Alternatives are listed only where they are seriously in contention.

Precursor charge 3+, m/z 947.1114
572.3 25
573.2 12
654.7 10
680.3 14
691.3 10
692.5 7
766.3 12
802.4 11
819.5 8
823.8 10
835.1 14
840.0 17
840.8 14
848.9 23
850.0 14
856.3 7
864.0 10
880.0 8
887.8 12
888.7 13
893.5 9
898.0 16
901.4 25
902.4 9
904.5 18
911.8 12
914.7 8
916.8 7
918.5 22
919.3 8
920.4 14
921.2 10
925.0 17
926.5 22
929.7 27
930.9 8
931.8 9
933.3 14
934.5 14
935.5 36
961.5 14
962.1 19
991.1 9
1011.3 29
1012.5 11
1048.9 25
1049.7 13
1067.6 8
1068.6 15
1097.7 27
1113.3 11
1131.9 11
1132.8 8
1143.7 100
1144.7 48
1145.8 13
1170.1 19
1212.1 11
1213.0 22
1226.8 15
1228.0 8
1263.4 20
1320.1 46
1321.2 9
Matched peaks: y6 (691.3) | y14++ (766.3) | b7-NH3 (802.4) | b7 (819.5) | y15++ (823.8) | b14++ (848.9) | b8-NH3 (901.4) | b8-NH3 13C (902.4) | y8 (904.5) | b8 (918.5) | b8 13C (919.3) | b16++ (933.3) | y17++ (961.5) | y18++ (1011.3) | y19++ (1067.6) | b20++ or y20++ (1131.9) | y11 (1143.7) | y11 13C (1144.7) | y21++ (1212.1) | y23++ (1320.1)
Proposed peptide: (cam)-GSNTC(cam)ELVFEDC(cam)KVPAANVLSQESK (55%)
Measured neutral mass: 2838.312 Da

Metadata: Organism of origin: Mus musculus. Digestion enzyme: trypsin. The instrument was LTQ Orbitrap Elite, and the fragmentation method was CID. Fragment m/z values are accurate only to about 0.5.